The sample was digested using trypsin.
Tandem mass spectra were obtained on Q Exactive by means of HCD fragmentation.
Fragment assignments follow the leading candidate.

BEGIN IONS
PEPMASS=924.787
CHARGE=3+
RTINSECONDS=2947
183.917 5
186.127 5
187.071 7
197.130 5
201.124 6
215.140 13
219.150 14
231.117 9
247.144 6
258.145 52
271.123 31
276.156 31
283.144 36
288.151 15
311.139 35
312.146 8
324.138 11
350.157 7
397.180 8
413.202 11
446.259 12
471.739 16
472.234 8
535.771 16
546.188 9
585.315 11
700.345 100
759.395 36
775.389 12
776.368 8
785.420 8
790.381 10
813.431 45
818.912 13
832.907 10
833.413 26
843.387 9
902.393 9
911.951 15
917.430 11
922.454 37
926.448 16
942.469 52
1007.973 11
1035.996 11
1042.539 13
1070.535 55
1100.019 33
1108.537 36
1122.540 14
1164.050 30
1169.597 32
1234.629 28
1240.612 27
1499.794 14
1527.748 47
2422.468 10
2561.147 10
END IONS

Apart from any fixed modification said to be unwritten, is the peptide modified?
The answer is no.

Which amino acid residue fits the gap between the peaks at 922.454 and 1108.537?
Delta = 186.083; match: tryptophan (W) (residue mass 186.079).

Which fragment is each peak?
y2: 276.156
y4: 446.259
y7: 759.395
y8: 922.454
y9: 1108.537
b2: 288.151
b4: 472.234
b5: 585.315
b6: 700.345
b7: 813.431
b8: 942.469
b8++: 471.739
b9: 1070.535
b9++: 535.771
b10: 1169.597
b14: 1527.748
b15++: 832.907
b18++: 1035.996
b19++: 1100.019
b20++: 1164.050
y2-H2O: 258.145
y15-NH3++: 843.387
b2-NH3: 271.123
b16-NH3++: 917.430
a9: 1042.539
GE internal: 187.071
SL internal: 201.124
PSLD internal: 413.202

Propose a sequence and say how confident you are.
MRPSLDIEQVATGEHWYGQQAVEK [99%]

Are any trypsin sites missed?
None present.

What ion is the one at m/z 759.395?
m/z 759.395 corresponds to y7, i.e. the last 7 residues (GQQAVEK), charge 1+.

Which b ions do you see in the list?
b2, b4, b5, b6, b7, b8, b9, b10, b14, b15, b18, b19 and b20.

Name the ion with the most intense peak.
You are looking at b6 at m/z 700.345, which corresponds to the first 6 residues (MRPSLD), charge 1+.